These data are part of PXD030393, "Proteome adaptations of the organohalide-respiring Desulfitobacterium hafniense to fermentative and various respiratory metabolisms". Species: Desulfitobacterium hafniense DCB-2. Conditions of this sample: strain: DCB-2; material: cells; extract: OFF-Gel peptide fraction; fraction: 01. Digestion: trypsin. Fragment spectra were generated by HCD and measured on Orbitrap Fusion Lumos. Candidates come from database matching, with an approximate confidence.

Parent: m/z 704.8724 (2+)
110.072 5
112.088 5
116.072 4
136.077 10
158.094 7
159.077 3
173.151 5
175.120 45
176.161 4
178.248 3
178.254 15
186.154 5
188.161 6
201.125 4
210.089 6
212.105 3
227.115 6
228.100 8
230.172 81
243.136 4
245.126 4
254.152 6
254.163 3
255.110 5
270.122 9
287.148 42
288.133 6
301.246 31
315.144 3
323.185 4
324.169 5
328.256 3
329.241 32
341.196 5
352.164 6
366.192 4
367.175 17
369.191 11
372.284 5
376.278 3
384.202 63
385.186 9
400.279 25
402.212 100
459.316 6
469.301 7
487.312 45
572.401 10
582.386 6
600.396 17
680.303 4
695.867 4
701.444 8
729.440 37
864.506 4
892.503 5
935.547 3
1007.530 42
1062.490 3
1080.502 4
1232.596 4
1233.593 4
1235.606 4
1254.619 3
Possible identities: {"[TMT6plex]-VASIEYDP[Oxidation]NR": "65%"}
Peak identities:
110.072 5 ?
112.088 5 imm(R-17)
116.072 4 ?
136.077 10 imm(Y)
158.094 7 y1-17
159.077 3 int. AS
173.151 5 ?
175.120 45 y1
176.161 4 ?
178.248 3 ?
178.254 15 ?
186.154 5 ?
188.161 6 ?
201.125 4 int. SI
210.089 6 ?
212.105 3 ?
227.115 6 ?
228.100 8 int. P[Oxidation]N
230.172 81 tag ion
243.136 4 int. IE
245.126 4 ?
254.152 6 ?
254.163 3 ?
255.110 5 ?
270.122 9 ?
287.148 42 ?
288.133 6 ?
301.246 31 a1
315.144 3 ?
323.185 4 ?
324.169 5 ?
328.256 3 ?
329.241 32 b1
341.196 5 ?
352.164 6 ?
366.192 4 ?
367.175 17 ?
369.191 11 ?
372.284 5 a2
376.278 3 ?
384.202 63 y3-18
385.186 9 y3-17
400.279 25 b2
402.212 100 y3
459.316 6 a3
469.301 7 b3-18
487.312 45 b3
572.401 10 a4
582.386 6 b4-18
600.396 17 b4
680.303 4 y5
695.867 4 precursor-18^2
701.444 8 a5
729.440 37 b5
864.506 4 a6
892.503 5 b6
935.547 3 ?
1007.530 42 b7
1062.490 3 y9-18
1080.502 4 y9
1232.596 4 ?
1233.593 4 ?
1235.606 4 ?
1254.619 3 ?